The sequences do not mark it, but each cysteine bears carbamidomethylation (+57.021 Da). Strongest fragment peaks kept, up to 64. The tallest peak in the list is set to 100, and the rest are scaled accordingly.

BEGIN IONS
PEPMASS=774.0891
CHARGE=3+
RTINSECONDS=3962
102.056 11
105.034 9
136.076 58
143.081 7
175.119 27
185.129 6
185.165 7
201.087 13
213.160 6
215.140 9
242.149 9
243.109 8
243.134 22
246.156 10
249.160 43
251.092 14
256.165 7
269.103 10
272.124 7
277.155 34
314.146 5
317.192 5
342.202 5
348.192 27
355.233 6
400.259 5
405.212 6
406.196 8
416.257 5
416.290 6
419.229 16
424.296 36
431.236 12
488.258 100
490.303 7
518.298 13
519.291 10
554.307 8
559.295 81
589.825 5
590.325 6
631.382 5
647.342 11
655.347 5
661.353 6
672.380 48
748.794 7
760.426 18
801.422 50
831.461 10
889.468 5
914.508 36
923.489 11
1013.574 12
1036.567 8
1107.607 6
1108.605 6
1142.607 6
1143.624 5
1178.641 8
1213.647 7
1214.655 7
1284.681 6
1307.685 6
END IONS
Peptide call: YLAAVLEYLAAEVLELAGNAAR (near certain)
Elemental formula: C106H170N26O32
Calculated mass: 2319.2474 Da
Error: -0.9 ppm
Share of listed intensity explained: 83%
Bond coverage: 20 of 21
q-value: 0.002
Measured neutral mass: 2319.245 Da
Termini: one end was not made by the enzyme
Annotation: Imm-E at 102.056 | Imm-Y at 136.076 | AA internal at 143.081 | y1 at 175.119 | LA internal at 185.129 | VL-CO internal at 185.165 | AE internal at 201.087 | VL internal at 213.160 | LE-CO internal at 215.140 | AAV internal at 242.149 | AGN internal at 243.109 | LE internal at 243.134 | y2 at 246.156 | a2 at 249.160 | LAA internal at 256.165 | AAE internal at 272.124 | b2 at 277.155 | AGNA internal at 314.146 | y3 at 317.192 | VLE internal at 342.202 | b3 at 348.192 | LAAV internal at 355.233 | LEY internal at 406.196 | b4 at 419.229 | y4 at 431.236 | y5 at 488.258 | a5 at 490.303 | b5 at 518.298 | y6 at 559.295 | b6 at 631.382 | y7-NH3 at 655.347 | y7 at 672.380 | b7 at 760.426 | y8 at 801.422 | y9 at 914.508 | b8 at 923.489 | y10 at 1013.574 | b9 at 1036.567 | b10 at 1107.607 | b10 isotope at 1108.605 | y11 at 1142.607 | b11 at 1178.641 | y12 at 1213.647 | y12 isotope at 1214.655 | y13 at 1284.681 | b12 at 1307.685

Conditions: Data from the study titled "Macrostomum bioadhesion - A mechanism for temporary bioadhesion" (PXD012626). The material is from Macrostomum lignano. The sample: strain: DV1. Digestion enzyme: trypsin. Fragmentation: HCD; instrument: Q Exactive.